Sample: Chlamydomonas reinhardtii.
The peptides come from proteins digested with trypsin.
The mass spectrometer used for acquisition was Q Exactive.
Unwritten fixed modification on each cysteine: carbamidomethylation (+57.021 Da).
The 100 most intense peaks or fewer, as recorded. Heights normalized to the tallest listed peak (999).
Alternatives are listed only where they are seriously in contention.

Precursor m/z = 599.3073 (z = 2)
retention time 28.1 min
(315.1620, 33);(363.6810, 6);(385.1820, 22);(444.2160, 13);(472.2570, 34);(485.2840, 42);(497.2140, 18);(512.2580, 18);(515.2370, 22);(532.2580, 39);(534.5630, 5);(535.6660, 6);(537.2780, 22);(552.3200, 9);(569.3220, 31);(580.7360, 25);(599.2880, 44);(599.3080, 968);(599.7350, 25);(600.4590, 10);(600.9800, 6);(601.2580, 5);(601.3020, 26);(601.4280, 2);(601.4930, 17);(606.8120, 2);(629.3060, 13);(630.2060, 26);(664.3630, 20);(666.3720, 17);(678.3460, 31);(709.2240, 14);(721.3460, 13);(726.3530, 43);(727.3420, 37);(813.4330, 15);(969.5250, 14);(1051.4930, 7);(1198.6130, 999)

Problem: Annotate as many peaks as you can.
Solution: 472.2570 [y4], 569.3220 [y5 +P], 666.3720 [y6 +P], 813.4330 [y7 +F], 969.5250 [y8 +R], 385.1820 [b3 +(ac)-ADR], 532.2580 [b4 +F], 629.3060 [b5 +P], 315.1620 [b5^2+], 726.3530 [b6 +P], 363.6810 [b6^2+], 1051.4930 [b9 +PPM], 599.3080 [p^2+]

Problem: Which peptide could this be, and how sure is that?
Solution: (ac)-ADRFPPPPMK
Assignment confidence: 0.99

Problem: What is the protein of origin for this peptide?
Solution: NADH dehydrogenase [ubiquinone] 1 beta subcomplex subunit 7 (CHLRE_06g278188v5, Q6UKY7), residues 2 to 11.

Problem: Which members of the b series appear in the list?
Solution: b3, b4, b5, b6 and b9.

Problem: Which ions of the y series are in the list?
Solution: y4, y5, y6, y7 and y8.